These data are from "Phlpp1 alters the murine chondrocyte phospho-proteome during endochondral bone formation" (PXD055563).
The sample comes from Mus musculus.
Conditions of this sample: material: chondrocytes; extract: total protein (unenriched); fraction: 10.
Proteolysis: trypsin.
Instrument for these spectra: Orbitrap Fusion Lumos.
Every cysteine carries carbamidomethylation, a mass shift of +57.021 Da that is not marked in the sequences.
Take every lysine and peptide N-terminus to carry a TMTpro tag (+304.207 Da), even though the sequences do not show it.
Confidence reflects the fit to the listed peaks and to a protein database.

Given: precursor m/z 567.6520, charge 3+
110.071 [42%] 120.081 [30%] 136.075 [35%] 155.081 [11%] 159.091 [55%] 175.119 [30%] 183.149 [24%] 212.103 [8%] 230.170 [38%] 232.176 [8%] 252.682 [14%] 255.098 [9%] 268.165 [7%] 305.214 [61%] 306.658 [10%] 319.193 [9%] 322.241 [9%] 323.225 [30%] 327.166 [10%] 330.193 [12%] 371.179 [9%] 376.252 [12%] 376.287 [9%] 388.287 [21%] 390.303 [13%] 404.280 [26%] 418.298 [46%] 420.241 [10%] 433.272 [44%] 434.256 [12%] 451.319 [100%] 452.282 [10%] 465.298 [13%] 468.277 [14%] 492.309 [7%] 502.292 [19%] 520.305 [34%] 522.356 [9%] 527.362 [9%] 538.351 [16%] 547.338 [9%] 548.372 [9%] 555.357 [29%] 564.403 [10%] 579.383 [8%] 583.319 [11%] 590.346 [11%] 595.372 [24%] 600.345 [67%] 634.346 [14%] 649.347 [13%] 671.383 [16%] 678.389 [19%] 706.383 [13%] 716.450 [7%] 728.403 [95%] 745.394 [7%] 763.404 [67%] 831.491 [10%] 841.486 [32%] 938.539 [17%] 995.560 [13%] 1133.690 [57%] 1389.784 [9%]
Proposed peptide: QSWGPLGAPTQVR
Probability correct: 0.99
Modifications: only the fixed ones
Elemental formula: C70[13C]7H122N20[15N]2O21
Calculated monoisotopic mass: 1699.9330 Da
Precursor mass error: +0.7 ppm
Intensity explained: 43%
Cleavages seen: 9 of 12
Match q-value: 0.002
Order not shown by the fragments: P9-V12
Annotation: imm W = 159.09 | y1 = 175.12 | internal GPL = 268.17 | intact tag = 305.21 | internal PTQ = 327.17 | b1 = 433.27 | a2 = 492.31 | b2-H2O = 502.29 | b2 = 520.31 | y5-NH3 = 583.32 | y5 = 600.35 | y6 = 671.38 | a3 = 678.39 | b3 = 706.38 | y7 = 728.40 | b4-H2O = 745.39 | b4 = 763.40 | y8 = 841.49 | y9 = 938.54 | y10 = 995.56